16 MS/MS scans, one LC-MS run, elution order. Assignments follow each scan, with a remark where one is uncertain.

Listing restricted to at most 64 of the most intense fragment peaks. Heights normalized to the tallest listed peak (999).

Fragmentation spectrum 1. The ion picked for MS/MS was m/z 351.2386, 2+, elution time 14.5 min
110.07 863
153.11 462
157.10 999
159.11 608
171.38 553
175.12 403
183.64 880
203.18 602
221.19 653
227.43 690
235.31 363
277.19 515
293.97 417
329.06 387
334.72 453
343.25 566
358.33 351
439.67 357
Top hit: none found
Precursor neutral mass: 700.463 Da

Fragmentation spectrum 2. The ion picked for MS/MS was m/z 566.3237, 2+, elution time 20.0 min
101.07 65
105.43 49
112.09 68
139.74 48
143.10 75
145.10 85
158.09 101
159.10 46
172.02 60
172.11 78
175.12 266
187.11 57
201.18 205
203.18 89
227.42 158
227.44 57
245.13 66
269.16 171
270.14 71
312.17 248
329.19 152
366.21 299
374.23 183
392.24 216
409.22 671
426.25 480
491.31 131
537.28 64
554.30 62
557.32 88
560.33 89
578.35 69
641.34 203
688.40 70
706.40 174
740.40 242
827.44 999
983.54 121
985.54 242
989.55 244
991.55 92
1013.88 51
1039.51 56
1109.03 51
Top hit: (+304.21)-SVSQPPGR
Probability: 95%
Mass error: -2.0 ppm; Precursor neutral mass: 1130.633 Da
Annotation: [(175.12, "y1"), (329.19, "y3"), (426.25, "y4"), (554.30, "y5"), (641.34, "y6"), (740.40, "y7"), (392.24, "b1"), (491.31, "b2"), (578.35, "b3"), (706.40, "b4"), (158.09, "y1-NH3"), (312.17, "y3-NH3"), (409.22, "y4-NH3"), (537.28, "y5-NH3"), (560.33, "b3-H2O"), (688.40, "b4-H2O"), (557.32, "parent-H2O^2+"), (187.11, "internal VS"), (101.07, "Q immonium"), (112.09, "R-NH3 immonium")]

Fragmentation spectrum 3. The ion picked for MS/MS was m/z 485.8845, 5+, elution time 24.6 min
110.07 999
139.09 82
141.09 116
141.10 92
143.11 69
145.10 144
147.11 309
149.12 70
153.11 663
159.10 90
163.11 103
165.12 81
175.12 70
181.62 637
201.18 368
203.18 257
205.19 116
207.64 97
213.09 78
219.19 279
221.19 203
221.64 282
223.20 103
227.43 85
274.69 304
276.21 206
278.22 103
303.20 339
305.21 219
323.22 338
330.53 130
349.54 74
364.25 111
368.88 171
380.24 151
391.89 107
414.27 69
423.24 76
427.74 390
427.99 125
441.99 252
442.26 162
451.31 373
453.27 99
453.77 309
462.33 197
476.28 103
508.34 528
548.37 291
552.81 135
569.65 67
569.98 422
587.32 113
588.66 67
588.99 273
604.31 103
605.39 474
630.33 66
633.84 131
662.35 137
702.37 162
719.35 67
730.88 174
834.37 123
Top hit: unidentified
Precursor neutral mass: 2424.386 Da

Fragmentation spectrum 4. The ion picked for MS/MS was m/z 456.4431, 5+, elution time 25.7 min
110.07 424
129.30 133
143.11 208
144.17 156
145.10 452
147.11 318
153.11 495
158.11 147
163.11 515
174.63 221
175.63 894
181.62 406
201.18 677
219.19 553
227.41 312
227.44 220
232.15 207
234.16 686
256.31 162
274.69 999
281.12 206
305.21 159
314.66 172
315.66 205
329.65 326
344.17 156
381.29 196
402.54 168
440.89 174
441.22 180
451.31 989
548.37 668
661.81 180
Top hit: unidentified
Precursor neutral mass: 2277.179 Da

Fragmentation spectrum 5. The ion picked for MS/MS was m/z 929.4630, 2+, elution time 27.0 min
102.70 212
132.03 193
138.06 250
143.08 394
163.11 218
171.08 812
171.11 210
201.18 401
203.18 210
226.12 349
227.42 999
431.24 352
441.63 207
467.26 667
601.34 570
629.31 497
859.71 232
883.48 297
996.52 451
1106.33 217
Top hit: unassigned
Precursor neutral mass: 1856.911 Da

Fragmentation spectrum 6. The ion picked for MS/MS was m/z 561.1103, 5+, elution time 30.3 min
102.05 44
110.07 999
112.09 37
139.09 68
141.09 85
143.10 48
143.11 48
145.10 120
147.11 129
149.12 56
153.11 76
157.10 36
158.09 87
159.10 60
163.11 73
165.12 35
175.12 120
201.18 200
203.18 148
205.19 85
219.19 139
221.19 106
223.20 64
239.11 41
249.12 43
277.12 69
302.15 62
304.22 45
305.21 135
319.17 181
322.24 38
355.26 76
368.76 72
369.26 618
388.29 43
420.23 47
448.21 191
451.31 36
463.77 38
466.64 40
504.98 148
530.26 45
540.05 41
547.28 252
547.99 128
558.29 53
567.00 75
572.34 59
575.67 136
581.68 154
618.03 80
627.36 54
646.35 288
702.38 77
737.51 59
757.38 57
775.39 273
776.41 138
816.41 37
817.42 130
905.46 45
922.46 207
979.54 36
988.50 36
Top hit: (+304.21)-K(+304.21)PMK(+304.21)DETHFEVVESGR
Probability: 99%
Mass error: -5.7 ppm; Precursor neutral mass: 2800.515 Da
Annotation: [(175.12, "y1"), (319.17, "y3"), (448.21, "y4"), (547.28, "y5"), (646.35, "y6"), (775.39, "y7"), (922.46, "y8"), (530.26, "y9^2+"), (737.51, "b1"), (369.26, "b1^2+"), (466.64, "b4^3+"), (504.98, "b5^3+"), (547.99, "b6^3+"), (581.68, "b7^3+"), (627.36, "b8^3+"), (158.09, "y1-NH3"), (302.15, "y3-NH3"), (757.38, "y7-H2O"), (239.11, "internal TH"), (249.12, "internal FE-CO"), (277.12, "internal FE"), (905.46, "internal PMK(+304.21)DE"), (102.05, "E immonium"), (110.07, "H immonium"), (112.09, "R-NH3 immonium")]

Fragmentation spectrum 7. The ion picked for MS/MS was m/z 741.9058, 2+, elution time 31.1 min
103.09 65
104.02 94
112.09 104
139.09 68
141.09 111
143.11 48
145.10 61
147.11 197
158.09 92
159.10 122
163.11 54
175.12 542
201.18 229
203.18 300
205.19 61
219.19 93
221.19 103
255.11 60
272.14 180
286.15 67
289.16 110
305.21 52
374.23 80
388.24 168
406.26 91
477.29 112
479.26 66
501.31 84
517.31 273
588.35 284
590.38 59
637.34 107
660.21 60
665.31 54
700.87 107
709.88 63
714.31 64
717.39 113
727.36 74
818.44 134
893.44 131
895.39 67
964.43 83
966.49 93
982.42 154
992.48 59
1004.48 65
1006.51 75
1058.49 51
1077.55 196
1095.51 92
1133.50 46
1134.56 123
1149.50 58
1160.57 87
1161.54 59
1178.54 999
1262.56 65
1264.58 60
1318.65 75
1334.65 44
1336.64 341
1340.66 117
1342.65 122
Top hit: (+304.21)-TALSSSDLTQR
Probability: 80%
Precursor neutral mass: 1481.797 Da
Annotation: [(175.12, "y1"), (517.31, "y4"), (893.44, "y8"), (1006.51, "y9"), (1077.55, "y10"), (406.26, "b1"), (477.29, "b2"), (590.38, "b3"), (966.49, "b7"), (158.09, "y1-NH3"), (286.15, "y2-NH3"), (112.09, "R-NH3 immonium")]

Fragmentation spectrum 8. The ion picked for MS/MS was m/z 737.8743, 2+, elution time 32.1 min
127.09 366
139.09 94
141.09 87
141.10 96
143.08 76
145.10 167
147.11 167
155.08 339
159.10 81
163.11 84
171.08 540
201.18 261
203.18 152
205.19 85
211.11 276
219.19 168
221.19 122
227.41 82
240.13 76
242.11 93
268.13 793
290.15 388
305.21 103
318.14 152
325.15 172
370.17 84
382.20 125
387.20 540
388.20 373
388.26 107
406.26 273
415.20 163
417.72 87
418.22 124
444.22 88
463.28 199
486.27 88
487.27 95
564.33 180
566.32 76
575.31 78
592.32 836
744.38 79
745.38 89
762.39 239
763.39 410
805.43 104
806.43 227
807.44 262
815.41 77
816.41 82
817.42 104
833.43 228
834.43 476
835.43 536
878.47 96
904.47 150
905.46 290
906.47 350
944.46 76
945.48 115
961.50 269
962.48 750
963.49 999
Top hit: unassigned
Precursor neutral mass: 1473.734 Da

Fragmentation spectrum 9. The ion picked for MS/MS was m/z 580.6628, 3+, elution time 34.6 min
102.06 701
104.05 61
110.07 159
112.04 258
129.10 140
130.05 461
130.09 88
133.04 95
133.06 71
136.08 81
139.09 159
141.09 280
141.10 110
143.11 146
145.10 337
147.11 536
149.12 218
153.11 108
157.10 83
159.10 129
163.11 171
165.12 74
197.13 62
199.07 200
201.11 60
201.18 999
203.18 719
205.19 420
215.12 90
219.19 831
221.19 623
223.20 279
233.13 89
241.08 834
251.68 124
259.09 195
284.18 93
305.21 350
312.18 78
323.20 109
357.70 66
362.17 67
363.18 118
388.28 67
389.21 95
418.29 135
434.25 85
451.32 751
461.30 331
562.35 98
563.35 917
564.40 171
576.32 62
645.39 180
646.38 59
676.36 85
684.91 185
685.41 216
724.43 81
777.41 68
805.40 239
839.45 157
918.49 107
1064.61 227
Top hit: (+42.01)-SEIPK(+304.21)DC(+57.02)LK(+304.21)
Probability: 95%
Mass error: -4.8 ppm; Precursor neutral mass: 1738.967 Da
Annotation: [(451.32, "y1"), (564.40, "y2"), (724.43, "y3"), (839.45, "y4"), (684.91, "y6^2+"), (130.05, "b1"), (259.09, "b2"), (241.08, "b2-H2O"), (102.06, "a1"), (645.39, "internal PK(+304.21)D"), (133.04, "C(cam) immonium"), (685.41, "y6^2+ iso1")]

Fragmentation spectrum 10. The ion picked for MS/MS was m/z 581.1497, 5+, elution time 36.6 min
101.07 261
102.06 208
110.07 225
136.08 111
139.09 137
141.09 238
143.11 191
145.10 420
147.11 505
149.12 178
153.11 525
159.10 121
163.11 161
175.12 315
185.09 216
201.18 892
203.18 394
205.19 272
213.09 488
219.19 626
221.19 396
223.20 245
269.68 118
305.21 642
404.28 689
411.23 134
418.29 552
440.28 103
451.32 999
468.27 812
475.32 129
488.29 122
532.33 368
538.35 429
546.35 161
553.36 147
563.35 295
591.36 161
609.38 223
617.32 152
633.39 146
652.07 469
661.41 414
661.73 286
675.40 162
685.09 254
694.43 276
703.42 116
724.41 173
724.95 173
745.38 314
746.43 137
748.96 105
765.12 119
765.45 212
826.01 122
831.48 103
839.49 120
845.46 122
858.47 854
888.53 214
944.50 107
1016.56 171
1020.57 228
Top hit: (+304.21)-VQTPDK(+304.21)QPLRPLVPDASK(+304.21)
Probability: 99%
Mass error: -3.2 ppm; Precursor neutral mass: 2900.712 Da
Annotation: [(451.32, "y1"), (538.35, "y2"), (269.68, "y2^2+"), (609.38, "y3"), (724.41, "y4"), (411.23, "y5^2+"), (748.96, "y11^2+"), (404.28, "b1"), (532.33, "b2"), (633.39, "b3"), (845.46, "b5"), (703.42, "b7^2+"), (591.36, "b10^3+"), (661.41, "b12^3+"), (694.43, "b13^3+"), (765.12, "b15^3+"), (101.07, "Q immonium"), (305.21, "tag ion"), (765.45, "b15^3+ iso1")]

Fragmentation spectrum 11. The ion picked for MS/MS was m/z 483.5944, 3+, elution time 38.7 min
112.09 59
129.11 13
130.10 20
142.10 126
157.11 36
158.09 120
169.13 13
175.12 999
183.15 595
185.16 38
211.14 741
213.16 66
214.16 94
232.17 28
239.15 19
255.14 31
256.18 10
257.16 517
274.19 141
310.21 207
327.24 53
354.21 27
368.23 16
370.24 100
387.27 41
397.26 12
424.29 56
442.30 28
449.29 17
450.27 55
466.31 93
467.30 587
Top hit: no peptide assigned
Precursor neutral mass: 1447.761 Da

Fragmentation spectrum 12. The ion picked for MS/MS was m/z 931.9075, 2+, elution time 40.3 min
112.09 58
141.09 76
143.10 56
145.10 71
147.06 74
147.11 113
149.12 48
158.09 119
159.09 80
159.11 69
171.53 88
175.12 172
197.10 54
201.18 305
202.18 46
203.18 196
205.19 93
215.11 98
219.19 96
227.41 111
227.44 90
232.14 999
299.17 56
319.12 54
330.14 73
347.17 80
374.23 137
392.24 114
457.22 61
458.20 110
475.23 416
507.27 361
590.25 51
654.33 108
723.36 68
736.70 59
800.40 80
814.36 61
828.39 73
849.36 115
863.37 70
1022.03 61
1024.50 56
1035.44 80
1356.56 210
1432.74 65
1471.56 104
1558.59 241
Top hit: not identified
Precursor neutral mass: 1861.800 Da

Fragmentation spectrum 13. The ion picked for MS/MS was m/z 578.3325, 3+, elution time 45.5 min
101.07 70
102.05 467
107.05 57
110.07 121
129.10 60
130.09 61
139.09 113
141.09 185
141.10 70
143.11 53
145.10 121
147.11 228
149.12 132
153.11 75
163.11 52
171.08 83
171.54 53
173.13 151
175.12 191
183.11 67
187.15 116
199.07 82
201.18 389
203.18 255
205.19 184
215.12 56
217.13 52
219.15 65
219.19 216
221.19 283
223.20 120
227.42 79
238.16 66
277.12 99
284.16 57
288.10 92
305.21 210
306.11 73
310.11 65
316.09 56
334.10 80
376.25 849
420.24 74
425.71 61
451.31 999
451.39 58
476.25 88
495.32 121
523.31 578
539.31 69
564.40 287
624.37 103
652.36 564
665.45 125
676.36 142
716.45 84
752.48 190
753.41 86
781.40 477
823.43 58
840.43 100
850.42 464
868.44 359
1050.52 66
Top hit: (+304.21)-AFEESLSTLK(+304.21)
Probability: 99%
Mass error: -6.4 ppm; Precursor neutral mass: 1731.976 Da
Annotation: [(451.31, "y1"), (564.40, "y2"), (665.45, "y3"), (752.48, "y4"), (376.25, "b1"), (523.31, "b2"), (652.36, "b3"), (781.40, "b4"), (868.44, "b5"), (850.42, "b5-H2O"), (1050.52, "b7-H2O"), (495.32, "a2"), (624.37, "a3"), (753.41, "a4"), (840.43, "a5"), (102.05, "E immonium"), (305.21, "tag ion")]

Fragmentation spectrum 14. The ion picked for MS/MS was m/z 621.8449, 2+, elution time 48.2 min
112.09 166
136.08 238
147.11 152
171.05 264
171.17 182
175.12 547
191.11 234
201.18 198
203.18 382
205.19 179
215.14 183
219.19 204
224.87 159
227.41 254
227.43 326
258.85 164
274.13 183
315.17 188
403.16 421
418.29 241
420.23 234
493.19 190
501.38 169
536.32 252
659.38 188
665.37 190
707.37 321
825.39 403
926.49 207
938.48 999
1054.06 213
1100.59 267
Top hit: (+304.21)-LC(+57.02)EIFTR
Probability: 65%
Precursor neutral mass: 1241.675 Da
Annotation: [(175.12, "y1"), (536.32, "y4"), (665.37, "y5"), (825.39, "y6"), (418.29, "b1"), (707.37, "b3"), (403.16, "internal C(+57.02)EI"), (112.09, "R-NH3 immonium")]

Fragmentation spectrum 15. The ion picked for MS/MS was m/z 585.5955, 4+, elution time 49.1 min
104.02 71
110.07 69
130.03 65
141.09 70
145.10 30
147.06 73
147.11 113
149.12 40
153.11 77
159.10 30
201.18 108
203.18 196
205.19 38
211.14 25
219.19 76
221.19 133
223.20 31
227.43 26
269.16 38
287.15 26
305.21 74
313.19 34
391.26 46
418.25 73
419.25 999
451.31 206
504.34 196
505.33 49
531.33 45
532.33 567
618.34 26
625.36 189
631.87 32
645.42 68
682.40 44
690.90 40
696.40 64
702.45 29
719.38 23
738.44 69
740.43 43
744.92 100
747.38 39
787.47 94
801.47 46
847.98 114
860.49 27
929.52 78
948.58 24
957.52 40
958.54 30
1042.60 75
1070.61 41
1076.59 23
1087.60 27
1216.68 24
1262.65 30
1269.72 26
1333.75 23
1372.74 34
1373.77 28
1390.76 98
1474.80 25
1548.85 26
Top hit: no peptide assigned
Precursor neutral mass: 2338.353 Da

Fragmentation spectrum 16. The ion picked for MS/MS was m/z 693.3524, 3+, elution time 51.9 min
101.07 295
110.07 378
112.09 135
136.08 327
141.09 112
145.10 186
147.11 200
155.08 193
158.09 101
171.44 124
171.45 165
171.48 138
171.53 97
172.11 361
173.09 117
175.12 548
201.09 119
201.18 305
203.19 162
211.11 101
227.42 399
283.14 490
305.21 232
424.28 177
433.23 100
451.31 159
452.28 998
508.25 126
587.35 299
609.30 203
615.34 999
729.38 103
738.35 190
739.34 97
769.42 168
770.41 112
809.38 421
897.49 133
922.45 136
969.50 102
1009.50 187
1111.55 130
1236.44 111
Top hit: (+304.21)-FYPGQATSLAETFADR
Probability: 99%
Mass error: -3.3 ppm; Precursor neutral mass: 2077.035 Da
Annotation: [(175.12, "y1"), (508.25, "y4"), (609.30, "y5"), (738.35, "y6"), (809.38, "y7"), (922.45, "y8"), (1009.50, "y9"), (452.28, "b1"), (615.34, "b2"), (769.42, "b4"), (897.49, "b5"), (158.09, "y1-NH3"), (424.28, "a1"), (587.35, "a2"), (155.08, "internal PG"), (173.09, "internal AT"), (201.09, "internal AE"), (283.14, "internal PGQ"), (101.07, "Q immonium"), (112.09, "R-NH3 immonium"), (136.08, "Y immonium")]

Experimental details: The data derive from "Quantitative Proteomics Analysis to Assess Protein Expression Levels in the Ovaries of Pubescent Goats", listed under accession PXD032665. Sampled organism(s): Capra hircus. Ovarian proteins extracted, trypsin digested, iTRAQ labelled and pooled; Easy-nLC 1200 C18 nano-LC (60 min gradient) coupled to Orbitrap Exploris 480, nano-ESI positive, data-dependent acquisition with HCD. Experimental condition: strain: Anhui white goat; material: ovary; itraq mix: prepubertal and pubertal ovaries. For digestion, trypsin was used.